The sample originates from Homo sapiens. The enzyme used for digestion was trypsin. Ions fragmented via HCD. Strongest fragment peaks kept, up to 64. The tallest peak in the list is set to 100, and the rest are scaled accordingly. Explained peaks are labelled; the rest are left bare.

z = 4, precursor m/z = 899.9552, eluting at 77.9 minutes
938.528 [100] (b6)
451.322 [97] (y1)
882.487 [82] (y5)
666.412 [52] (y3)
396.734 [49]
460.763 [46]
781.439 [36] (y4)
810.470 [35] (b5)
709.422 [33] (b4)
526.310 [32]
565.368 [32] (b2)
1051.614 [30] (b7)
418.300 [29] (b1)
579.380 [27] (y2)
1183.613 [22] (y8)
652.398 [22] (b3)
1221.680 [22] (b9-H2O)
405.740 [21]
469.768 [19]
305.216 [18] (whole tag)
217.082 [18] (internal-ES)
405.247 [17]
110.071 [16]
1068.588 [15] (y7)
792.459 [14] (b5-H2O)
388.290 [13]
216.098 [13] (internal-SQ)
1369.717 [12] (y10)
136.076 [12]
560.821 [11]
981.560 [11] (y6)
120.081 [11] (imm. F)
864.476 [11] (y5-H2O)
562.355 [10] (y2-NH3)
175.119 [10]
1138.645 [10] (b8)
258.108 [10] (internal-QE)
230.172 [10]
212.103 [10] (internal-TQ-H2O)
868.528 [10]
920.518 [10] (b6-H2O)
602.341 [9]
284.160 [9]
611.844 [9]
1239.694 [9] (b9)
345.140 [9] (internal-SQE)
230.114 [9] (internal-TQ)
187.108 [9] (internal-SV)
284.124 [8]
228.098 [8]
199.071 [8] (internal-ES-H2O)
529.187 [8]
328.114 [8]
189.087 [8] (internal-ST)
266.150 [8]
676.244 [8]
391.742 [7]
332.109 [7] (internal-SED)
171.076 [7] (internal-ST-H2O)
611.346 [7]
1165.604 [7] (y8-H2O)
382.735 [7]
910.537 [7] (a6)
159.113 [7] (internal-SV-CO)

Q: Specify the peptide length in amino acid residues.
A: Length: 28 residues.

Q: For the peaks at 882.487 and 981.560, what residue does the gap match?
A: The gap is 99.073, which matches valine (V), residue mass 99.068.

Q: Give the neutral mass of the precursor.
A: 3595.792 Da, calculated as (m/z − 1.00728) × 4.

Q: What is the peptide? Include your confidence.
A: [TMTpro]-LFSGTQISTIAESEDSQESVDSVTDSQK[TMTpro] (confident)